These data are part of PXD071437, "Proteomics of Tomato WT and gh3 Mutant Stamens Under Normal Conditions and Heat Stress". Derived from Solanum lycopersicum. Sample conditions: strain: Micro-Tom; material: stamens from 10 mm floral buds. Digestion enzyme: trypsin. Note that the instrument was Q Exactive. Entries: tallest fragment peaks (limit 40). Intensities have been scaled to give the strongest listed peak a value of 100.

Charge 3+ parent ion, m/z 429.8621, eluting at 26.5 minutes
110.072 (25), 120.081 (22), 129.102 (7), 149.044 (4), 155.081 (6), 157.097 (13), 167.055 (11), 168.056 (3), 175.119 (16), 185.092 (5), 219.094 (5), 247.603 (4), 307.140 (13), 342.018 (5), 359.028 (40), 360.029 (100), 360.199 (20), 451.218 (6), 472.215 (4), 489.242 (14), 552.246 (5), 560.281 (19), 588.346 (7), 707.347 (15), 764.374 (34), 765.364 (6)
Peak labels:
175.119 → y1
360.199 → y3
489.242 → y4
560.281 → y5
707.347 → y6
764.374 → y7
451.218 → y8²⁺
552.246 → y10²⁺
185.092 → b2
472.215 → y4-NH3
157.097 → a2
110.072 → Imm-H
120.081 → Imm-F
Leading candidate: SPSDHGFAEANR
Estimated confidence: 99%
Chemical formula: C53H78N18O20
Calculated monoisotopic mass: 1286.5640 Da
Intensity explained: 48%
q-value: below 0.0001
Organism: Solanum lycopersicum
Observed mass: 1286.564 Da